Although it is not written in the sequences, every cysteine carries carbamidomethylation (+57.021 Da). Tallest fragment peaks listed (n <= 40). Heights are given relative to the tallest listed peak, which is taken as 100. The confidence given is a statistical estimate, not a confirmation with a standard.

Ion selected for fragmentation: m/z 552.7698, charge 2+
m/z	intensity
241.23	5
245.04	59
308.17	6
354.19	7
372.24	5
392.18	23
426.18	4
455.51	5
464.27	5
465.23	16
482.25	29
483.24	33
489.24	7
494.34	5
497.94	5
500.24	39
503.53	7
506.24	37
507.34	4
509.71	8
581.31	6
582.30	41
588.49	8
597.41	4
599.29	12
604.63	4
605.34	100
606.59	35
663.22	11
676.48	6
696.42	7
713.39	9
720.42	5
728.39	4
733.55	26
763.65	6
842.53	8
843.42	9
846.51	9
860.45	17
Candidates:
- GNSIGAVNFPE (99%)
Modifications: none | Mass error: +0.3 ppm | Intensity explained: 78% | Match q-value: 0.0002 | From protein: Putative D-3-phosphoglycerate dehydrogenase (SPCC364.07, P87228) | Taxon: Schizosaccharomyces pombe | Neutral mass: 1103.525 Da
Identified fragments:
y5 605.34
y2 245.04
b7-NH3 582.30
b6 500.24
y4 506.24
b6-NH3 483.24
b6-H2O 482.25
y7 733.55
y3 392.18
b9 860.45
b7 599.29
y8 846.51
b9-NH3 843.42
b8 713.39
b9-H2O 842.53
y4-NH3 489.24
b4-H2O 354.19
b8-NH3 696.42
y6 676.48
b7-H2O 581.31
b3-H2O 241.23
b4 372.24
y4 M+1 507.34

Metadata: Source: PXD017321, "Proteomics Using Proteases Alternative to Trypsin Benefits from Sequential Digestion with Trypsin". Derived from Schizosaccharomyces pombe OY26. Sample conditions: strain: oy26; material: whole cell lysate; extract: in-gel digest with GluC. The proteins were cleaved with Glu-C. Instrument used: LTQ Orbitrap Elite. Fragmentation used: CID. Low-resolution MS/MS; allow 0.5 m/z on fragment masses.